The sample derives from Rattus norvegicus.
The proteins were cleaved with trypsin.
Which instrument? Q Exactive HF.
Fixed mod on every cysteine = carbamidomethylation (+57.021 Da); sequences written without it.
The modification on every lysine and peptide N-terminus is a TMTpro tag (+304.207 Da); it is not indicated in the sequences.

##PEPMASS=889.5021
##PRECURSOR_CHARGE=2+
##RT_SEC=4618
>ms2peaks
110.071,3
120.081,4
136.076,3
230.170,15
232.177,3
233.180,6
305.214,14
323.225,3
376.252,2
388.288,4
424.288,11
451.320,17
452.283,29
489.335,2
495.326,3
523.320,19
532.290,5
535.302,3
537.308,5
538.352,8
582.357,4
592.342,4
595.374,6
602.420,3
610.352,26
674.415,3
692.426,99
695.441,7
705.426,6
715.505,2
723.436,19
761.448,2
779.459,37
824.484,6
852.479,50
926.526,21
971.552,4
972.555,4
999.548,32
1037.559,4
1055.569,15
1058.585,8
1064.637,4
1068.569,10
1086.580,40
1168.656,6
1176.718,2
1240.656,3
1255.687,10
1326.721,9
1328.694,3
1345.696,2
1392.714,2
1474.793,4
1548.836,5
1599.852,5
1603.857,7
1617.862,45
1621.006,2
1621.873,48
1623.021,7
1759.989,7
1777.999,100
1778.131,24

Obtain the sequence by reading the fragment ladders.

Converting the precursor at m/z 889.5021 (2+) to neutral mass gives 1776.990 Da.

y-ion series, C-terminus onward, starting at 19.018 (water plus a proton):
y1 451.320: +432.302 = K(+304.21)
y2 538.352: +87.032 = S
y3 595.374: +57.022 = G
y4 692.426: +97.052 = P
y5 779.459: +87.033 = S
y6 926.526: +147.067 = F
y7 1055.569: +129.043 = E
y8 1168.656: +113.087 = L/I
y9 1255.687: +87.031 = S
y10 1326.721: +71.034 = A
Remainder from the last y ion to MH+: 451.28 = F with the terminal +304.21

b ions, from the N-terminus, starting at a proton (1.007):
b1 452.283: +451.276 = F with the terminal +304.21
b2 523.320: +71.037 = A
b3 610.352: +87.032 = S
b4 723.436: +113.084 = L/I
b5 852.479: +129.043 = E
b6 999.548: +147.069 = F
b7 1086.580: +87.032 = S
b9 1240.656: +154.076 = possibly G + P (order not shown)
Remaining mass between the last b ion and MH+ - H2O: 519.33 = possibly K(+304.21) + S (order not shown)

matched_peptide = FASLEFSPGSK; calculated_mass = 1776.991 Da. These steps cannot tell L from I.

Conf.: secure, 99%
Interpreted peaks:
- 451.320: y1 +K
- 538.352: y2 +S
- 595.374: y3 +G
- 692.426: y4 +P
- 779.459: y5 +S
- 926.526: y6 +F
- 1055.569: y7 +E
- 1168.656: y8 +L
- 1255.687: y9 +S
- 1326.721: y10 +A
- 452.283: b1 +F
- 523.320: b2 +A
- 610.352: b3 +S
- 723.436: b4 +L
- 852.479: b5 +E
- 999.548: b6 +F
- 1086.580: b7 +S
- 1240.656: b9 +PG
- 674.415: y4-H2O
- 761.448: y5-H2O
- 1037.559: y7-H2O
- 592.342: b3-H2O
- 705.426: b4-H2O
- 1068.569: b7-H2O
- 424.288: a1
- 495.326: a2
- 582.357: a3
- 695.441: a4
- 824.484: a5
- 971.552: a6
- 1058.585: a7
- 1777.999: parent
- 120.081: imm. F
- 305.214: tag ion
- 972.555: a6 isotope